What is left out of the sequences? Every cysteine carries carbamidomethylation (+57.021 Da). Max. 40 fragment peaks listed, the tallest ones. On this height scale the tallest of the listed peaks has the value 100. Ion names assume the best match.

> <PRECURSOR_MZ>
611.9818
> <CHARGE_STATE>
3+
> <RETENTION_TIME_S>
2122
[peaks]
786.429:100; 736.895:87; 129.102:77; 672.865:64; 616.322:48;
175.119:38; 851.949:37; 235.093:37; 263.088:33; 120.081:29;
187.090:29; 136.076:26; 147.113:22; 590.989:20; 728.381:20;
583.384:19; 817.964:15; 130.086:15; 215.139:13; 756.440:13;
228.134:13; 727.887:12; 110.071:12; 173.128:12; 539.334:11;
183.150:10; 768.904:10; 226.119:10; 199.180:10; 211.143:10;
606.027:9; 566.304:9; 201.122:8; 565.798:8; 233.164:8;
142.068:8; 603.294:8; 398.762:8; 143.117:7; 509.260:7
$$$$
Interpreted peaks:
y1 175.119
int. LT 215.139
int. PQ 226.119
int. VQ 228.134
a2 235.093
b2 263.088
y9^2 509.260
y10^2 565.798
y10^2 iso1 566.304
b5 603.294
y11^2 616.322
y12^2 672.865
y13-H2O^2 727.887
y13-NH3^2 728.381
y13^2 736.895
y14^2 786.429
y15^2 851.949
Best hit: MMVQLTLASERSSPQR - 0.99
Modifications: none
Chemical formula: C75H132N24O25S2
Mass error: -0.1 ppm
Explained intensity: 58%
Backbone bonds with an ion: 8 of 15

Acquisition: Fragmentation was done with HCD. Material: synthetic peptides.